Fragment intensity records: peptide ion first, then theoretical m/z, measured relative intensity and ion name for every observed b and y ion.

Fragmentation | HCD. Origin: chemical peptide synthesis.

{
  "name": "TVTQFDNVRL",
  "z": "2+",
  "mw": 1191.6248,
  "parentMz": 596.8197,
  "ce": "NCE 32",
  "Mz": [201.123, 288.203, 302.171, 387.271, 446.238, 496.762, 501.314, 531.272, 616.341, 763.410, 891.468, 992.516],
  "abundance": [38, 8, 7, 5, 1, 3, 24, 1, 29, 93, 30, 100],
  "ion": ["b2", "y2", "b3", "y3", "y7++", "y8++", "y4", "b9++", "y5", "y6", "y7", "y8"]
}

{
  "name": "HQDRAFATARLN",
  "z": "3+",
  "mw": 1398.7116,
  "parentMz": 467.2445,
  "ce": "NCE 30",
  "Mz": [133.061, 246.145, 266.125, 269.130, 287.669, 304.649, 378.183, 381.152, 402.246, 413.701, 432.240, 464.225, 473.283, 499.744, 510.291, 567.804, 574.331, 577.794, 631.834, 634.336, 645.368, 792.436, 826.395, 863.473, 998.480],
  "abundance": [4, 2, 8, 8, 1, 3, 7, 4, 1, 6, 1, 4, 6, 3, 13, 32, 17, 2, 100, 2, 12, 4, 2, 4, 2],
  "ion": ["y1", "y2", "b2", "b4++", "y5++", "b5++", "b6++", "b3", "y3", "b7++", "y8++", "b8++", "y4", "b9++", "y9++", "y10++", "y5", "b10++", "y11++", "b11++", "y6", "y7", "b7", "y8", "b9"]
}

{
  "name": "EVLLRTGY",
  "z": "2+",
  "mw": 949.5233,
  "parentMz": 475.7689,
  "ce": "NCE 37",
  "Mz": [182.081, 229.118, 239.103, 340.150, 496.251, 609.336, 722.420, 821.488],
  "abundance": [14, 11, 6, 5, 48, 89, 100, 5],
  "ion": ["y1", "b2", "y2", "y3", "y4", "y5", "y6", "y7"]
}

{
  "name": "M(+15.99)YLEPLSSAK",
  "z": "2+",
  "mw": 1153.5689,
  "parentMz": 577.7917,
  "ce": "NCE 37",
  "Mz": [147.113, 218.150, 301.679, 305.182, 311.106, 392.214, 424.190, 505.298, 553.233, 602.351, 731.393, 844.477, 1007.541],
  "abundance": [14, 10, 3, 18, 32, 35, 35, 8, 2, 100, 26, 31, 6],
  "ion": ["y1", "y2", "y6++", "y3", "b2", "y4", "b3", "y5", "b4", "y6", "y7", "y8", "y9"]
}

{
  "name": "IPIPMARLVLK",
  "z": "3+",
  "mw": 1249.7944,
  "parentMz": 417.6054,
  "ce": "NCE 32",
  "Mz": [147.113, 211.144, 260.197, 415.768, 464.294, 520.836, 699.488, 830.528, 927.581],
  "abundance": [16, 23, 10, 1, 100, 6, 7, 11, 58],
  "ion": ["y1", "b2", "y2", "y7++", "y8++", "y9++", "y6", "y7", "y8"]
}